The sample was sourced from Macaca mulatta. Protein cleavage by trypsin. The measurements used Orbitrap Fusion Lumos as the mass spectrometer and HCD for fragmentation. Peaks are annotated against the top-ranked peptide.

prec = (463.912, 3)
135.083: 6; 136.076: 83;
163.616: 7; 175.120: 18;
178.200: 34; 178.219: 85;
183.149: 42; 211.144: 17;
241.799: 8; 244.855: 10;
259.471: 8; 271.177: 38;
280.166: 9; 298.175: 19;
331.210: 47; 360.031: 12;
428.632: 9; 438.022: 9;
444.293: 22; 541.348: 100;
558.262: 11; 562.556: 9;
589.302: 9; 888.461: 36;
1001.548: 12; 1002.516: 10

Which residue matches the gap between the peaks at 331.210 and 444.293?
The gap equals 113.083 and corresponds to leucine or isoleucine (L/I), which has a residue mass of 113.084.

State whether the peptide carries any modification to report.
Modifications to report: none.

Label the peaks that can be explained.
175.120 (y_1), 331.210 (y_3), 444.293 (y_4), 541.348 (y_5), 271.177 (y_5++), 888.461 (y_8), 1001.548 (y_9), 589.302 (b_6), 183.149 (int. PL-CO), 211.144 (int. PL), 280.166 (int. PLS-H2O), 298.175 (int. PLS), 558.262 (int. PLSME), 136.076 (Imm-Y)

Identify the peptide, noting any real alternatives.
GAYPLSMEPIGVR [0.99]